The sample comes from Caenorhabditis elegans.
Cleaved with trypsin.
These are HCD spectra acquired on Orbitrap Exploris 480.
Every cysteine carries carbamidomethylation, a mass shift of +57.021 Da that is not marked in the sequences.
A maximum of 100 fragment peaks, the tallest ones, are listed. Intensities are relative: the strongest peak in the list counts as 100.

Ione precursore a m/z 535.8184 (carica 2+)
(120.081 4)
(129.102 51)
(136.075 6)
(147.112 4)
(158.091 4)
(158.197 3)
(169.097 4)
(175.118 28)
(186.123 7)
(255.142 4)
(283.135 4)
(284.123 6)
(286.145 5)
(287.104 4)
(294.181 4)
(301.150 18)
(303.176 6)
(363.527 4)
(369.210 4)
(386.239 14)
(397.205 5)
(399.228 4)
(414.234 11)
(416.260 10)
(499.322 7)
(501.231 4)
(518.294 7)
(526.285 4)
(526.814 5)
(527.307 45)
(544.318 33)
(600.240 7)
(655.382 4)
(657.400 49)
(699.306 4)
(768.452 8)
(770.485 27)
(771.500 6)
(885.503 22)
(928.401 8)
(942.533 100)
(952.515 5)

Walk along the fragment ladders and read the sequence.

The precursor at m/z 535.8184 with charge 2+ has a neutral mass of 1069.622 Da.

y series | from C-terminus | start H2O + H+ (19.018):
y1 175.118: +156.100 = R
y2 303.176: +128.058 = Q
y3 416.260: +113.084 = L/I
y4 544.318: +128.058 = Q
y5 657.400: +113.082 = L/I
y6 770.485: +113.085 = L/I
y7 885.503: +115.018 = D
y8 942.533: +57.030 = G
The gap from the last y ion to the whole peptide (MH+) is 128.10, which corresponds to K

The b series is read from the N-terminus and starts from a proton (1.007):
b2 186.123: +185.116 = a gap (could be G + K, in either order)
b3 301.150: +115.027 = D
b4 414.234: +113.084 = L/I
b 768.452: +354.218 = a stretch of undetermined residues
MH+ minus water minus the last b ion: 284.17 = a gap (could be Q + R, in either order)

The peptide matched here is KGDIIQIQR; its mass is calculated as 1069.624 Da. Telling L from I takes more than these masses.

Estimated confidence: 99%
Ion assignments: 158.091: y1-NH3 | 169.097: b2-NH3 | 175.118: y1 | 186.123: b2 | 283.135: b3-H2O | 284.123: b3-NH3 | 301.150: b3 | 303.176: y2 | 386.239: a4 | 397.205: b4-NH3 | 414.234: b4 | 416.260: y3 | 526.814: prec-H2O(2+) | 527.307: prec-NH3(2+) | 544.318: y4 | 657.400: y5 | 768.452: b7 | 770.485: y6 | 885.503: y7 | 942.533: y8